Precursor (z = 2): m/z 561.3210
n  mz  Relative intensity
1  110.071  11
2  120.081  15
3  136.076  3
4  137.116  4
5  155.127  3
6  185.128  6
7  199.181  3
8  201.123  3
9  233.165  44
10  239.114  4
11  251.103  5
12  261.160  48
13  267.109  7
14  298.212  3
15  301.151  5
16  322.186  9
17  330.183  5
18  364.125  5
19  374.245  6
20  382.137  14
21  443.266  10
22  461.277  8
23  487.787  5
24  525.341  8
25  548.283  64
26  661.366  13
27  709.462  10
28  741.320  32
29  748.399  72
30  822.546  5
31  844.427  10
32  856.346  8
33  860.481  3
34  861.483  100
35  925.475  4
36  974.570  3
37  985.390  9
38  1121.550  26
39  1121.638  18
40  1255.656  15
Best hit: FLLSLPEHR[+10.0083]
P(correct): 99%
Calculated monoisotopic mass: 1120.6268 Da
Precursor mass error: +0.5 ppm
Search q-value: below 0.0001
Source protein: 26S proteasome non-ATPase regulatory subunit 6 (PSMD6, Q15008)
Residues the ladder does not order: P6-E7
Explained peaks: 185.128 y1 | 322.186 y2 | 548.283 y4 | 661.366 y5 | 748.399 y6 | 861.483 y7 | 974.570 y8 | 487.787 y8++ | 261.160 b2 | 374.245 b3 | 461.277 b4 | 443.266 b4-H2O | 233.165 a2 | 1121.638 parent | 201.123 int. LS | 239.114 int. EH-CO | 267.109 int. EH | 110.071 H immonium | 120.081 F immonium

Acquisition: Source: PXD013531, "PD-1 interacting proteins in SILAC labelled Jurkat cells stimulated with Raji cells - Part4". Sample source (organism): Homo sapiens. Sample details: strain: Jurkat T cells with heavy-labelled Raji B cells; material: PD-1-OST affinity-purified complexes from cell lysate; extract: Strep-Tactin affinity purification. Peptides were produced with trypsin as the protease. Mass spectrometer: Orbitrap Fusion Lumos. Fragment peaks have been charge-reduced to 1+ wherever their charge could be determined.